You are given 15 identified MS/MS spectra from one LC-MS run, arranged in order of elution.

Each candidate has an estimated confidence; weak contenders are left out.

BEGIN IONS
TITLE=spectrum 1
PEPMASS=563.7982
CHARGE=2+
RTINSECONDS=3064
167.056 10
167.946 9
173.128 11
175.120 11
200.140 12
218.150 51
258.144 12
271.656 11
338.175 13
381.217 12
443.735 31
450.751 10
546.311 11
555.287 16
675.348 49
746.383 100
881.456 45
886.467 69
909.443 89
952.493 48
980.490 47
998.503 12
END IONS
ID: REFIEAYAK (confident)
Mass error: -0.0 ppm | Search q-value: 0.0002 | Measured neutral mass: 1125.582 Da
Assigned peaks:
* 200.14 = y2-H2O
* 218.15 = y2
* 338.18 = b5 2+
* 381.22 = y3
* 546.31 = b4
* 555.29 = precursor-NH3 2+
* 675.35 = b5
* 746.38 = b6
* 881.46 = a7
* 909.44 = b7
* 952.49 = y8-H2O
* 980.49 = b8

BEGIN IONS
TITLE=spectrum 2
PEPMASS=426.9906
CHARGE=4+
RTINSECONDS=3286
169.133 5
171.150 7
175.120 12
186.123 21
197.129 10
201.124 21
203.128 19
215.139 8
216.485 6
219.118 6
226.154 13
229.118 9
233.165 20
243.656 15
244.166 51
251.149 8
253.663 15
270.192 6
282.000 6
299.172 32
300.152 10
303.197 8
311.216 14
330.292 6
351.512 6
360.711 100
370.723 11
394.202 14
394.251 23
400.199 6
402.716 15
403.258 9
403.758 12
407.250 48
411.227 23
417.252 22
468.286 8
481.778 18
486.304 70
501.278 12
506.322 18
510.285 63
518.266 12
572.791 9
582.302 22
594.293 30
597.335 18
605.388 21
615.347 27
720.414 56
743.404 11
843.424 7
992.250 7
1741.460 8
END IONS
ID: RLHVVDLEGAEGGKPK (confident)
Mass error: +0.8 ppm | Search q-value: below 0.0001 | Measured neutral mass: 1703.933 Da
Assigned peaks:
* 186.12 = GK internal
* 201.12 = DL-CO internal
* 226.15 = y2-H2O
* 229.12 = DL internal
* 243.66 = y5 2+
* 244.17 = y2
* 251.15 = LH internal
* 253.66 = b4 2+
* 270.19 = b2
* 299.17 = y6-H2O 2+
* 300.15 = LEG internal
* 303.20 = b5 2+
* 360.71 = b6 2+
* 407.25 = b3
* 417.25 = b7 2+
* 481.78 = b8 2+
* 486.30 = y5
* 501.28 = b9-H2O 2+
* 506.32 = b4
* 510.29 = b9 2+
* 597.34 = y6-H2O
* 605.39 = b5
* 615.35 = y6
* 720.41 = b6
* 743.40 = y8

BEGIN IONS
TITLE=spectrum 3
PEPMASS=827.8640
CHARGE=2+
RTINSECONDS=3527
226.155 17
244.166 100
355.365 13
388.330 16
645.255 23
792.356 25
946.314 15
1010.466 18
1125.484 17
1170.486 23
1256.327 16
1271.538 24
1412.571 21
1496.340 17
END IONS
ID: APTNTC(+57.02)YSMVNGDPK (probable)
Mass error: +0.5 ppm | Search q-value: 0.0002 | Measured neutral mass: 1653.713 Da
Assigned peaks:
* 226.16 = y2-H2O
* 244.17 = y2
* 645.26 = b6
* 792.36 = y14 2+
* 1010.47 = y9
* 1125.48 = b10
* 1170.49 = y10
* 1271.54 = y11

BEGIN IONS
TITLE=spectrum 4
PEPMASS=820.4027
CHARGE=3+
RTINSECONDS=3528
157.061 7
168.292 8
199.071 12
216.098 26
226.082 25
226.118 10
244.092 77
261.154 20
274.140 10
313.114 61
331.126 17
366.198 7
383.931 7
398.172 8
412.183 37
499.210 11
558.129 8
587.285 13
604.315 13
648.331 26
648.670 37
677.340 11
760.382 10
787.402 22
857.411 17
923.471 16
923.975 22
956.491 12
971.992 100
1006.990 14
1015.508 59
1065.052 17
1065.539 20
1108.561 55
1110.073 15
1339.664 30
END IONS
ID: NESVSPPGSHKPNTAVAQAYYNK (probable)
Mass error: -0.6 ppm | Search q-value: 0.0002 | Measured neutral mass: 2458.186 Da
Assigned peaks:
* 216.10 = a2
* 226.08 = b2-H2O
* 244.09 = b2
* 261.15 = y2
* 274.14 = SVS internal
* 313.11 = b3-H2O
* 331.13 = b3
* 398.17 = AYY internal
* 412.18 = b4-H2O
* 499.21 = b5-H2O
* 587.29 = y4
* 857.41 = y7
* 923.47 = y17 2+
* 923.98 = y17 2+ isotope
* 956.49 = y8
* 971.99 = y18 2+
* 1006.99 = y19-NH3 2+
* 1015.51 = y19 2+
* 1065.05 = y20 2+
* 1108.56 = y21 2+
* 1339.66 = y12

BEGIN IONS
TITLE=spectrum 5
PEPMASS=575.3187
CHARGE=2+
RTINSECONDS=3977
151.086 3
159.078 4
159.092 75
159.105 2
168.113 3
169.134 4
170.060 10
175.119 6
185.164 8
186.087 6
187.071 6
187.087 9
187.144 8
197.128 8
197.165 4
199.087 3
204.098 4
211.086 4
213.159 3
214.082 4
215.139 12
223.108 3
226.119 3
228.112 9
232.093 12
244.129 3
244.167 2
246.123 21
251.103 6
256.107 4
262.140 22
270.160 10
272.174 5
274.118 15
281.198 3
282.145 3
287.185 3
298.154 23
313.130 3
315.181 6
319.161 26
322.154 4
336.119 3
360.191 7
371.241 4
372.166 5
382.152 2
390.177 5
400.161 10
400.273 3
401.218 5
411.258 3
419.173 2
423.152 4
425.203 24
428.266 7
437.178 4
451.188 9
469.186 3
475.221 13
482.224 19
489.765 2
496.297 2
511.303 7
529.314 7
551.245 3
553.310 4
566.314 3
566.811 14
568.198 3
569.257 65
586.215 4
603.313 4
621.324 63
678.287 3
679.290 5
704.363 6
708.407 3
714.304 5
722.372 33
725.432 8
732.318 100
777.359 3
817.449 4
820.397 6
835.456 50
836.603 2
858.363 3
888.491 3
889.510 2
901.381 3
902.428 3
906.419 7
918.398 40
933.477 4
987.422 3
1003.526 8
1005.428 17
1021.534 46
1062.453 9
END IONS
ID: KWLTPVYDK (confident)
Mass error: -0.1 ppm | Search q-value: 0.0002 | Measured neutral mass: 1148.623 Da
Assigned peaks:
* 159.09 = immonium W
* 244.13 = y2-H2O
* 262.14 = y2
* 287.19 = a2
* 298.15 = b2-NH3
* 315.18 = b2
* 360.19 = PVY internal
* 400.27 = a3
* 401.22 = WLT internal
* 411.26 = LTPV internal
* 425.20 = y3
* 428.27 = b3
* 475.22 = PVYD internal
* 511.30 = b4-H2O
* 529.31 = b4
* 566.31 = precursor-H2O 2+
* 566.81 = precursor-NH3 2+
* 603.31 = y5-H2O
* 621.32 = y5
* 704.36 = y6-H2O
* 708.41 = b6-NH3
* 722.37 = y6
* 725.43 = b6
* 817.45 = y7-H2O
* 835.46 = y7
* 888.49 = b7
* 1003.53 = b8
* 1021.53 = y8

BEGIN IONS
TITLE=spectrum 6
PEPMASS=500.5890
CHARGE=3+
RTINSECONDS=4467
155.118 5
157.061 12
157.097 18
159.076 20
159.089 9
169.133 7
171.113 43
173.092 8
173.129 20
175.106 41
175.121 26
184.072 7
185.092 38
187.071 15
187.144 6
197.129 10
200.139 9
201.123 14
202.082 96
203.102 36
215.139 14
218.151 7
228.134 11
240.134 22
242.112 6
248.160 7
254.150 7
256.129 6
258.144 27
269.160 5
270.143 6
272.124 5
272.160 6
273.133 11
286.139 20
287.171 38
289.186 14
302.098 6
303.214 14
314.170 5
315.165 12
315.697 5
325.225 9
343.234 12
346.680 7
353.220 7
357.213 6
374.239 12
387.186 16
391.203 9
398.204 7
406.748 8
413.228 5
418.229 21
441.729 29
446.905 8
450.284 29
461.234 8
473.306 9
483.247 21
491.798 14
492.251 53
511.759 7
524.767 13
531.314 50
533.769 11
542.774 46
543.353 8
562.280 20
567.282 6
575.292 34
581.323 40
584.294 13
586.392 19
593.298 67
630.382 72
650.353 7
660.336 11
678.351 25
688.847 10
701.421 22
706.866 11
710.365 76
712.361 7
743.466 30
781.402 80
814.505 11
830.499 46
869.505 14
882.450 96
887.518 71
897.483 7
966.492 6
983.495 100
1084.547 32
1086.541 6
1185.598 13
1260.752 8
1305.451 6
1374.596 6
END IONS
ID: SGGLTTTTAEMFKR (confident)
Mass error: +0.1 ppm | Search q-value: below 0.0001 | Measured neutral mass: 1498.745 Da
Assigned peaks:
* 173.09 = TA internal
* 175.11 = TT-CO internal
* 175.12 = y1
* 184.07 = b3-H2O
* 185.09 = TT-H2O internal
* 187.14 = LT-CO internal
* 197.13 = LT-H2O internal
* 202.08 = b3
* 203.10 = TT internal
* 215.14 = LT internal
* 228.13 = GGL internal
* 254.15 = GLT-H2O internal
* 272.16 = GLT internal
* 287.17 = a4
* 303.21 = y2
* 315.17 = b4
* 346.68 = y5-H2O 2+
* 391.20 = y6 2+
* 398.20 = b5-H2O
* 441.73 = y7 2+
* 450.28 = y3
* 483.25 = y8-H2O 2+
* 492.25 = y8 2+
* 533.77 = y9-H2O 2+
* 542.77 = y9 2+
* 581.32 = y4
* 584.29 = y10-H2O 2+
* 593.30 = y10 2+
* 678.35 = y12 2+
* 706.87 = y13 2+
* 710.37 = y5
* 781.40 = y6
* 882.45 = y7
* 983.50 = y8
* 1084.55 = y9
* 1185.60 = y10
Another precursor seems to contribute: LGSLVIEAAK, 2+, precursor 500.81. Ions: b2 171.11, y2 218.15, b3 258.14, y3 289.19, y4 418.23, y5 531.31, y6 630.38, y7 743.47, y8 830.50, y9 887.52

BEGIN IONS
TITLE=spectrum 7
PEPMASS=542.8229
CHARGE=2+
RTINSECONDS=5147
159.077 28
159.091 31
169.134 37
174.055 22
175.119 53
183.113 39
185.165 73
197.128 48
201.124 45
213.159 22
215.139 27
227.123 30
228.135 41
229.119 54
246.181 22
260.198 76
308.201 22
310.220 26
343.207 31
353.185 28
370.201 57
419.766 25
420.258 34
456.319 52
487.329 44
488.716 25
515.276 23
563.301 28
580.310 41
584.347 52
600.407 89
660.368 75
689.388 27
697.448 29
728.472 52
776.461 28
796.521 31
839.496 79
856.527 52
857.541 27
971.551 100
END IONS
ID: LDQQLNLLK (confident)
Mass error: +2.2 ppm | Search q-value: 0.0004 | Measured neutral mass: 1083.631 Da
Assigned peaks:
* 201.12 = a2
* 229.12 = b2
* 260.20 = y2
* 420.26 = y7-NH3 2+
* 487.33 = y4
* 580.31 = b5-H2O
* 600.41 = y5
* 728.47 = y6
* 839.50 = y7-NH3
* 856.53 = y7
* 971.55 = y8

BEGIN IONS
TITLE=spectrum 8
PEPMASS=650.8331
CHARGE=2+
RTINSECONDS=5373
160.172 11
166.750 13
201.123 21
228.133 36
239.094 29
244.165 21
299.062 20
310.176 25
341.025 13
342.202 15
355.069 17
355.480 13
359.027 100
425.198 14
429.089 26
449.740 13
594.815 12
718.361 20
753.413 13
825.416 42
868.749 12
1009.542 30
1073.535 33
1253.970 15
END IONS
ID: VQFTPTM(+15.99)LGYK (probable)
Mass error: -1.3 ppm | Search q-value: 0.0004 | Measured neutral mass: 1299.652 Da
Assigned peaks:
* 228.13 = b2
* 310.18 = y2
* 825.42 = y7
* 1009.54 = y9-CH4SO
* 1073.54 = y9

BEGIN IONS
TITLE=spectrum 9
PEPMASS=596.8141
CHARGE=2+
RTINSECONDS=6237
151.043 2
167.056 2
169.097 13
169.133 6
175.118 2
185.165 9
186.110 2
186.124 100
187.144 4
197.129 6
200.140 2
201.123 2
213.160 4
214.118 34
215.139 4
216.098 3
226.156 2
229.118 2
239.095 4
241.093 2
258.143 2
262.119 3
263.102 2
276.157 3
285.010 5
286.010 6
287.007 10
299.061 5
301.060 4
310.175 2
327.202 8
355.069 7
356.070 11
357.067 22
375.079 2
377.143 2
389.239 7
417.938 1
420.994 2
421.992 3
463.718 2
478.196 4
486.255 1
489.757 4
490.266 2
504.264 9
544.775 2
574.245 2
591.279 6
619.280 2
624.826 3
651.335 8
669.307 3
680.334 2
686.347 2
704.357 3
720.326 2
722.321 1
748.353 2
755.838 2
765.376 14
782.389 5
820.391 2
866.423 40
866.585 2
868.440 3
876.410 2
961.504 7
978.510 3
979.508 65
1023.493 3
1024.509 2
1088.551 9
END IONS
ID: NVLTNFDLEK (confident)
Mass error: +0.1 ppm | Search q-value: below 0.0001 | Measured neutral mass: 1191.614 Da
Assigned peaks:
* 185.17 = VL-CO internal
* 186.12 = a2
* 187.14 = LT-CO internal
* 197.13 = LT-H2O internal
* 201.12 = DL-CO internal
* 213.16 = VL internal
* 214.12 = b2
* 215.14 = LT internal
* 216.10 = TN internal
* 229.12 = DL internal
* 258.14 = y2-H2O
* 262.12 = NF internal
* 263.10 = FD internal
* 276.16 = y2
* 310.18 = b3-NH3
* 327.20 = b3
* 377.14 = NFD internal
* 389.24 = y3
* 478.20 = TNFD internal
* 486.26 = y4-H2O
* 504.26 = y4
* 651.34 = y5
* 748.35 = y6-NH3
* 765.38 = y6
* 866.42 = y7
* 961.50 = y8-H2O
* 979.51 = y8

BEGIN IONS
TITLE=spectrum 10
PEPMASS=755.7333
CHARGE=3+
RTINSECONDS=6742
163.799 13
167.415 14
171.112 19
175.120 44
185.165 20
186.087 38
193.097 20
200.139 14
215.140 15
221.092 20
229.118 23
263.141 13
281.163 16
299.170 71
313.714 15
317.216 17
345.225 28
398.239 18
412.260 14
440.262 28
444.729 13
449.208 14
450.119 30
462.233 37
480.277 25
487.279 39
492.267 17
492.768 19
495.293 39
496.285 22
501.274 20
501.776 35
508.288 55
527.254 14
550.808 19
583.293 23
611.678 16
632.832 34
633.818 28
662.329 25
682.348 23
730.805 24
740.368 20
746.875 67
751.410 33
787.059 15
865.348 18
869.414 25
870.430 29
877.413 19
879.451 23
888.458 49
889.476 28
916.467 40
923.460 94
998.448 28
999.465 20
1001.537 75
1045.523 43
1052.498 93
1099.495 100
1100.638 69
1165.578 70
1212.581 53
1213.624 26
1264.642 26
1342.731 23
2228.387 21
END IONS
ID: YGVDRVPTIVIEGDKDYGIR (confident)
Mass error: -0.9 ppm | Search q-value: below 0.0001 | Measured neutral mass: 2264.178 Da
Assigned peaks:
* 171.11 = GI internal
* 175.12 = y1
* 193.10 = a2
* 215.14 = TI internal
* 221.09 = b2
* 345.23 = y3
* 444.73 = b8 2+
* 462.23 = y8 2+
* 492.27 = b9-H2O 2+
* 492.77 = b9-NH3 2+
* 501.27 = b9 2+
* 508.29 = y4
* 550.81 = b10 2+
* 583.29 = y10 2+
* 632.83 = y11 2+
* 751.41 = y6
* 879.45 = b16 2+
* 888.46 = b8
* 923.46 = y8
* 1001.54 = b9
* 1052.50 = y9
* 1165.58 = y10
* 1264.64 = y11
* 1342.73 = b12
Another precursor seems to contribute: QGIITEEMEYVAK, 2+, precursor 755.88. Ions: b2 186.09, b3 299.17, y3 317.22, y6 740.37, y8 998.45, y9 1099.50, y10 1212.58

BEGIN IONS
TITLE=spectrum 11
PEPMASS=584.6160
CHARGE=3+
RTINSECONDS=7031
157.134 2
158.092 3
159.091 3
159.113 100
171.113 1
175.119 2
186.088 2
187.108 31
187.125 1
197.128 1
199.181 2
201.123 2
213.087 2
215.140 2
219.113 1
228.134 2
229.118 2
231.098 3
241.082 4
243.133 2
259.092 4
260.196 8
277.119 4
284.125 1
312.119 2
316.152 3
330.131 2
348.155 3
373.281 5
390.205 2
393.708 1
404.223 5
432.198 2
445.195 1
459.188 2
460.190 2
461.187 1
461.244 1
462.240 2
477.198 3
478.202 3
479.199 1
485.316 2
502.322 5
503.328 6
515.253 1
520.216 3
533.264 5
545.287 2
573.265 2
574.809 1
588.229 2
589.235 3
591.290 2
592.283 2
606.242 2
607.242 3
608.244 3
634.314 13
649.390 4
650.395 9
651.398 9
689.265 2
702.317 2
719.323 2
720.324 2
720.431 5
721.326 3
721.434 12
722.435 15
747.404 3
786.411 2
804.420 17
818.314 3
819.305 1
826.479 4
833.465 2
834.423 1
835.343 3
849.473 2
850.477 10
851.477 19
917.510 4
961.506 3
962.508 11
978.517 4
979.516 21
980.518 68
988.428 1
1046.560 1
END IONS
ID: NAGNYWEIGLTETQR (probable)
Mass error: -0.7 ppm | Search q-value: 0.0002 | Measured neutral mass: 1750.826 Da
Assigned peaks:
* 158.09 = a2
* 159.09 = immonium W
* 175.12 = y1
* 186.09 = b2
* 393.71 = y7-H2O 2+
* 404.22 = y3
* 515.25 = y4-H2O
* 520.22 = b5
* 533.26 = y4
* 634.31 = y5
* 689.27 = b6-NH3
* 747.40 = y6
* 786.41 = y7-H2O
* 804.42 = y7
* 818.31 = b7-NH3
* 835.34 = b7
* 917.51 = y8
* 988.43 = b9-NH3
* 1046.56 = y9

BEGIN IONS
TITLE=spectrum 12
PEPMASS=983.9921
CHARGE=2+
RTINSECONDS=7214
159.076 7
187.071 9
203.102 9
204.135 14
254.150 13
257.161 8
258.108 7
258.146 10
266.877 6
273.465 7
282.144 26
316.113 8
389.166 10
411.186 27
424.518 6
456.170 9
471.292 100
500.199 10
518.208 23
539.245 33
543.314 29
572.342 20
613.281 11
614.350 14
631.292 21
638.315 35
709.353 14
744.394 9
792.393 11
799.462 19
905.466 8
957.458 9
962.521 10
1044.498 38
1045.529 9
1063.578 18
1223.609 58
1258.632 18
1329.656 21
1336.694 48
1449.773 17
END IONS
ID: TTGEEILC(+57.02)TYNLTPVQK (confident)
Mass error: -1.1 ppm | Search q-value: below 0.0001 | Measured neutral mass: 1965.970 Da
Assigned peaks:
* 159.08 = TG internal
* 187.07 = GE internal
* 203.10 = b2
* 257.16 = y2-H2O
* 258.15 = y2-NH3
* 316.11 = GEE internal
* 389.17 = b4
* 471.29 = y4
* 500.20 = b5-H2O
* 518.21 = b5
* 572.34 = y5
* 613.28 = b6-H2O
* 631.29 = b6
* 799.46 = y7
* 962.52 = y8
* 1063.58 = y9
* 1223.61 = y10
* 1336.69 = y11
* 1449.77 = y12

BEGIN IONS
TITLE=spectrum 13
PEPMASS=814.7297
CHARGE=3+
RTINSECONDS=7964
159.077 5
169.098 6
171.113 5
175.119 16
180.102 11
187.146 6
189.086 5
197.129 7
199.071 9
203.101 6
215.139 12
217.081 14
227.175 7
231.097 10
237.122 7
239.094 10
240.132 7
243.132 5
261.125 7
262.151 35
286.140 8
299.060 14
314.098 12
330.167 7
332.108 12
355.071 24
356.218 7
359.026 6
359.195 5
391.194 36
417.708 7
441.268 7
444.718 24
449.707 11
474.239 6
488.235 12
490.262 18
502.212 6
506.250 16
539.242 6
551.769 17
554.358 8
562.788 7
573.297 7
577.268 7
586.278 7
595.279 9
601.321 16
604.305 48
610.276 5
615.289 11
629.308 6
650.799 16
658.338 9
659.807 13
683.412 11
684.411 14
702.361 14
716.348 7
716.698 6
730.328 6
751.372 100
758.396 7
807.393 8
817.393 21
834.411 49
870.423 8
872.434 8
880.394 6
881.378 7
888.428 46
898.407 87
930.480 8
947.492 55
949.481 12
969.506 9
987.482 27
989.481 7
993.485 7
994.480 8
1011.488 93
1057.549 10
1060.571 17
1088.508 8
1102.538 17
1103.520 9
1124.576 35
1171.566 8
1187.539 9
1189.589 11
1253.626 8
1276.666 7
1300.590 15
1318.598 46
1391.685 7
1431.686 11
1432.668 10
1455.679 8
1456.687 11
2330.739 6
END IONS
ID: TEKELTDAVDSEILM(+15.99)FNVESR (confident)
Mass error: +1.7 ppm | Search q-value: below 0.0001 | Measured neutral mass: 2441.167 Da
Assigned peaks:
* 171.11 = AV internal
* 175.12 = y1
* 180.10 = b3 2+
* 187.15 = LT-CO internal
* 189.09 = TD-CO internal
* 197.13 = LT-H2O internal
* 199.07 = TD-H2O internal
* 203.10 = a2
* 215.14 = LT internal
* 217.08 = TD internal
* 227.18 = IL internal
* 231.10 = b2
* 237.12 = y4-NH3 2+
* 243.13 = EL internal
* 261.13 = LM(+15.99) internal
* 262.15 = y2
* 286.14 = DAV internal
* 314.10 = DSE-H2O internal
* 330.17 = LTD internal
* 332.11 = DSE internal
* 356.22 = EIL internal
* 359.20 = b3
* 391.19 = y3
* 417.71 = y7-CH4SO 2+
* 444.72 = b8 2+
* 449.71 = y7 2+
* 488.24 = b4
* 490.26 = y4
* 506.25 = y8 2+
* 551.77 = b10 2+
* 562.79 = y9 2+
* 586.28 = b11-H2O 2+
* 595.28 = b11 2+
* 601.32 = b5
* 604.31 = y5
* 650.80 = b12-H2O 2+
* 659.81 = b12 2+
* 702.36 = b6
* 716.35 = b13 2+
* 751.37 = y6
* 817.39 = b7
* 834.41 = y7-CH4SO
* 870.42 = b8-H2O
* 880.39 = y7-H2O
* 881.38 = y7-NH3
* 888.43 = b8
* 898.41 = y7
* 947.49 = y8-CH4SO
* 993.49 = y8-H2O
* 994.48 = y8-H2O isotope
* 1011.49 = y8
* 1060.57 = y9-CH4SO
* 1102.54 = b10
* 1124.58 = y9
* 1253.63 = y10
* 1300.59 = b12-H2O
* 1318.60 = b12
* 1391.69 = y12-CH4SO
* 1431.69 = b13
* 1455.68 = y12
* 1456.69 = y12 isotope

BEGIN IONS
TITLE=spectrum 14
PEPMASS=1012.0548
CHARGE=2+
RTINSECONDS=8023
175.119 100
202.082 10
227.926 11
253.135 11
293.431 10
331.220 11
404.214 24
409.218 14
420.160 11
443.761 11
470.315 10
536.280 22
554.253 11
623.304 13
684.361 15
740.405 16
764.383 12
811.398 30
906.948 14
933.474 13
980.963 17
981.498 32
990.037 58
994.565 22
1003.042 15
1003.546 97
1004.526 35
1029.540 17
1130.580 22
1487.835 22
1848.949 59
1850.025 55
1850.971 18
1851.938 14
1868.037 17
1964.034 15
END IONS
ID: RLVTIFYTPPIGEFVDR (probable)
Mass error: +0.6 ppm | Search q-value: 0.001 | Measured neutral mass: 2022.095 Da
Assigned peaks:
* 175.12 = y1
* 470.32 = b4
* 536.28 = y4
* 994.57 = b8
* 1003.04 = precursor-H2O 2+
* 1003.55 = precursor-NH3 2+
* 1029.54 = y9
* 1130.58 = y10
* 1487.84 = b13

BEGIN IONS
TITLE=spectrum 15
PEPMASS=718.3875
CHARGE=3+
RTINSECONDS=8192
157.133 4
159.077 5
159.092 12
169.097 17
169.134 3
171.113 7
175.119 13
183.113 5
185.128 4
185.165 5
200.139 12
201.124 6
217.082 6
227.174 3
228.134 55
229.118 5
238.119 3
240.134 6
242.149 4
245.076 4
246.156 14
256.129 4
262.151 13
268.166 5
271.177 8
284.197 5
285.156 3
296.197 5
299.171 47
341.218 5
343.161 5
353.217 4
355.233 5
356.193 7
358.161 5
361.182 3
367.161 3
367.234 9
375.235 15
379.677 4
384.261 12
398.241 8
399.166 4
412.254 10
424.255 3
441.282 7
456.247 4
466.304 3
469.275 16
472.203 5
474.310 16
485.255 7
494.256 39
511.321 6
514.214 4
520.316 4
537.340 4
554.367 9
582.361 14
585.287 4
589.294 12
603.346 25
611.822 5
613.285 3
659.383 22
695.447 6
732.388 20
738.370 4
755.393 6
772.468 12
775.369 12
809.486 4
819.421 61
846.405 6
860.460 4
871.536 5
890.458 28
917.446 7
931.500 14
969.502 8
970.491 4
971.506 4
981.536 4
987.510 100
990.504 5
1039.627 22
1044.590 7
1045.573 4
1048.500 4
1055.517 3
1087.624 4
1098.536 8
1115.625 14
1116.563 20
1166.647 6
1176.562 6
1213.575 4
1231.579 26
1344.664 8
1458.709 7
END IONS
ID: GGIAIGILNLDEPASEEVLSR (confident)
Mass error: +1.4 ppm | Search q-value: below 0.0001 | Measured neutral mass: 2152.141 Da
Assigned peaks:
* 157.13 = IA-CO internal
* 159.08 = AS internal
* 169.10 = PA internal
* 171.11 = GI internal
* 175.12 = y1
* 183.11 = LS-H2O internal
* 185.13 = IA internal
* 200.14 = a3
* 201.12 = LS internal
* 217.08 = SE internal
* 227.17 = IL internal
* 228.13 = b3
* 229.12 = LD internal
* 238.12 = PAS-H2O internal
* 242.15 = GIA internal
* 245.08 = DE internal
* 256.13 = PAS internal
* 262.15 = y2
* 271.18 = a4
* 284.20 = IGI internal
* 299.17 = b4
* 341.22 = ILN internal
* 343.16 = NLD internal
* 355.23 = GIAI internal
* 358.16 = LDE internal
* 375.24 = y3
* 384.26 = a5
* 398.24 = GILN internal
* 412.25 = b5
* 441.28 = a6
* 456.25 = LNLD internal
* 469.28 = b6
* 472.20 = NLDE internal
* 485.26 = y9-H2O 2+
* 494.26 = y9 2+
* 514.21 = PASEE internal
* 554.37 = a7
* 582.36 = b7
* 603.35 = y5
* 613.29 = PASEEV internal
* 695.45 = b8
* 732.39 = y6
* 809.49 = b9
* 819.42 = y7
* 890.46 = y8
* 969.50 = y9-H2O
* 970.49 = y9-NH3
* 987.51 = y9
* 1098.54 = y10-H2O
* 1166.65 = b12
* 1213.58 = y11-H2O
* 1231.58 = y11
* 1344.66 = y12
* 1458.71 = y13
Another precursor seems to contribute: ERLFGSLGALAPAVLGGASIVR, 3+, precursor 718.75. Ions: y7 659.38, y8 772.47, b8 860.46, y9 871.54, b9 931.50, y11 1039.63, b10 1044.59, b11 1115.63

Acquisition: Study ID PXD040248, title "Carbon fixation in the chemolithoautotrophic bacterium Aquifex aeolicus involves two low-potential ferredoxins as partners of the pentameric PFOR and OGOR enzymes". The biological source of the sample is Aquifex aeolicus. Conditions of this sample: strain: VF5; material: cells; medium: SME mineral medium with H2/CO2 and thiosulfate; time: late exponential phase; extract: soluble fraction. Peptides were produced with trypsin as the protease. Fragmentation by HCD; spectra measured on Q Exactive.